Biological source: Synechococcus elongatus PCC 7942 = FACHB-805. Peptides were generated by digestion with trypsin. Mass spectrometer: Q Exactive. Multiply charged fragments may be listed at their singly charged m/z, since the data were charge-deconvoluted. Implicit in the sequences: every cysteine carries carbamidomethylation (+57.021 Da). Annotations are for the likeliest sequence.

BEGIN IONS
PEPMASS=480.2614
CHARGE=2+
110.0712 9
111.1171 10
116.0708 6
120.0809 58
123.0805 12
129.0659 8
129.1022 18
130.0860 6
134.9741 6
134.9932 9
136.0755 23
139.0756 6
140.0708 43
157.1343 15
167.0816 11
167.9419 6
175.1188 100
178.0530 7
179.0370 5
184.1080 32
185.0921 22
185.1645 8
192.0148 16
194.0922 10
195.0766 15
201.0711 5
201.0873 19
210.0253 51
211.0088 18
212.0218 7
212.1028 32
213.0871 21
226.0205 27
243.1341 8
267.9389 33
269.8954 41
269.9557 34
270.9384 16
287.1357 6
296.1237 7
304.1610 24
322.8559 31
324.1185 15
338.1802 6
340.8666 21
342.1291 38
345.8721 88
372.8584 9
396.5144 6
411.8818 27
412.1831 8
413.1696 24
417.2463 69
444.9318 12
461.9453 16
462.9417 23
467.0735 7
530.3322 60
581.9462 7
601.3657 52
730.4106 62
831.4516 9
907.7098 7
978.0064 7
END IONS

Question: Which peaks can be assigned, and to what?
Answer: 175.1188 -> y1, 212.1028 -> b2-H2O, 213.0871 -> b2-NH3, 287.1357 -> y2-NH3, 304.1610 -> y2, 342.1291 -> b3-NH3, 412.1831 -> b4-H2O, 413.1696 -> b4-NH3, 417.2463 -> y3, 530.3322 -> y4, 601.3657 -> y5, 730.4106 -> y6, 831.4516 -> y7

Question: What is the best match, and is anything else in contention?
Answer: QTEALLER
Estimated confidence: near certain, 99%

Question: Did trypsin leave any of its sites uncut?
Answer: None were missed.

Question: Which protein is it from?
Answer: Transaldolase (tal, Q5N127, Synechococcus sp.), residues 258 to 265 (other genes whose proteins hold it: 1).